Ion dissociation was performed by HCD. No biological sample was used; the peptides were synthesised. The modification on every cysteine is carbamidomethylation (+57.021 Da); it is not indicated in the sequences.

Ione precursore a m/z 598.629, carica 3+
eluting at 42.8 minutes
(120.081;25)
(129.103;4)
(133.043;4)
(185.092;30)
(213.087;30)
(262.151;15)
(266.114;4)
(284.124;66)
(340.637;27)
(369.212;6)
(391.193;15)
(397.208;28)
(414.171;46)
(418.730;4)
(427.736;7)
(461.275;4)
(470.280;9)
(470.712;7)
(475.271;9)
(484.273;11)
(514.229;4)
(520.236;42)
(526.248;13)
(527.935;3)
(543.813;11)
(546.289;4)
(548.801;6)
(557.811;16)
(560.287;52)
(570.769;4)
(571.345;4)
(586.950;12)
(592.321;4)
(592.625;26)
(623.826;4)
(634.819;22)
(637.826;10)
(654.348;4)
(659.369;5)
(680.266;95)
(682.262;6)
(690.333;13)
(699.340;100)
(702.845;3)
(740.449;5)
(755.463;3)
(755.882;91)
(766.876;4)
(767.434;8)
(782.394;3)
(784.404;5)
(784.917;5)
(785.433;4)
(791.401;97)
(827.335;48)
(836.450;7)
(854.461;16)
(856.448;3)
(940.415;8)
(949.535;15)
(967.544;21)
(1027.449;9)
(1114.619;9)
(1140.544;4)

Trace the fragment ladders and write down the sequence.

The precursor's neutral mass is 1792.865 Da, given m/z 598.629 and charge 3+.

Series: y; read from: C-terminus; start: water plus a proton (19.018):
y2 262.151: +243.133 = a gap that may be D + K, or R + S (this step gives no order)
y3 391.193: +129.042 = E
y4 520.236: +129.043 = E
y5 680.266: +160.030 = C(+57.02)
y6 827.335: +147.069 = F
y7 940.415: +113.080 = L/I
y8 1027.449: +87.034 = S
y9 1140.544: +113.095 = L/I
Last y ion to MH+: 653.33 = an unread stretch

The b ions, taken from the N-terminus, build up from a proton (1.007):
b2 213.087: +212.080 = a gap that may be D + P (this step gives no order)
b3 284.124: +71.037 = A
b4 397.208: +113.084 = L/I
b5 526.248: +129.040 = E
b6 654.348: +128.100 = K
b7 767.434: +113.086 = L/I
b8 854.461: +87.027 = S
b9 967.544: +113.083 = L/I
b10 1114.619: +147.075 = F

Combined: [212.080]ALEKLSLFCEE[243.133]. These steps give only the mass of each gap. Each L may be isoleucine.

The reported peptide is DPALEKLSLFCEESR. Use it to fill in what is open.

212.080 Da is DP, whose residues add up to 212.080.
243.133 Da is SR, whose residues add up to 243.133.
Peptide mass: 1792.867 Da (calculated).

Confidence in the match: 0.99
Interpreted peaks:
262.151  y2+
391.193  y3+
520.236  y4+
680.266  y5+
340.637  y5++
827.335  y6+
414.171  y6++
940.415  y7+
470.712  y7++
1027.449  y8+
514.229  y8++
1140.544  y9+
570.769  y9++
634.819  y10++
699.340  y11++
755.882  y12++
791.401  y13++
527.935  y13+++
560.287  y14+++
213.087  b2+
284.124  b3+
397.208  b4+
526.248  b5+
654.348  b6+
767.434  b7+
854.461  b8+
427.736  b8++
967.544  b9+
484.273  b9++
1114.619  b10+
557.811  b10++
637.826  b11++
766.876  b13++
690.333  y11-H2O++
782.394  y13-H2O++
266.114  b3-H2O+
836.450  b8-H2O+
418.730  b8-H2O++
949.535  b9-H2O+
475.271  b9-H2O++
548.801  b10-H2O++
185.092  a2+
369.212  a4+
592.625  prec-H2O+++
461.275  int LSLF
120.081  F immonium
133.043  C(cam) immonium